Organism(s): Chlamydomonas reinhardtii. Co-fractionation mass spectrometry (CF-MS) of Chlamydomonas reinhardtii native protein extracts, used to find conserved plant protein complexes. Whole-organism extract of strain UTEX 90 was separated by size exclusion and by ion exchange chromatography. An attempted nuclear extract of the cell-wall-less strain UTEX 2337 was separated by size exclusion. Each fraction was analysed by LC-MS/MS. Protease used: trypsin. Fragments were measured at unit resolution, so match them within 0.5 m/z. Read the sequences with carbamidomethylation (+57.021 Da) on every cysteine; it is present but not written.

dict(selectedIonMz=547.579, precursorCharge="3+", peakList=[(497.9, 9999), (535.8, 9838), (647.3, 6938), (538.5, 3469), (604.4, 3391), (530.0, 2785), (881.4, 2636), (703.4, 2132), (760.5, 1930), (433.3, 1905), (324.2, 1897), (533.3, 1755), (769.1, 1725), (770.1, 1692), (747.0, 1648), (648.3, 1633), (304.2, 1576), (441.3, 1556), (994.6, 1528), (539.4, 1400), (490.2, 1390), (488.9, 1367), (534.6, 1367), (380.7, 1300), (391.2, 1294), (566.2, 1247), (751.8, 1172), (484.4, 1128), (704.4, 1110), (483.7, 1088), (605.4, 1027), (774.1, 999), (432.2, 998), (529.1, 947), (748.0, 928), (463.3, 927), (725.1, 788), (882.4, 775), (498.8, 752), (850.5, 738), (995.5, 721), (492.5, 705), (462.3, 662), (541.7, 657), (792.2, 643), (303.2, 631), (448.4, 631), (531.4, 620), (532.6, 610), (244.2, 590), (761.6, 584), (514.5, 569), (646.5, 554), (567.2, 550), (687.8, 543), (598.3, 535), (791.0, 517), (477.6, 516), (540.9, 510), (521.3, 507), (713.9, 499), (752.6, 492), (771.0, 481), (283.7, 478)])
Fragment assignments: y(2) (304.2), y(3) (433.3), y(5) (647.3), y(5)^2+ (324.2), y(6) (760.5), y(6)^2+ (380.7), b(7) (881.4), b(7)^2+ (441.3), b(8) (994.6), b(8)^2+ (497.9), b(8)-H2O^2+ (488.9), b(9)-H2O^2+ (538.5), y(5) 13C (648.3), y(6) 13C (761.6), b(7) 13C (882.4), b(8) 13C (995.5)
Candidates:
1. SDRFDEMIVDEER (90%)
Cleavages seen: 4 of 12 | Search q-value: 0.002 | Protein's organism: Chlamydomonas reinhardtii | Observed mass: 1639.715 Da | Residues whose order the peaks leave open: S1-M7, V9-D10, E12-R13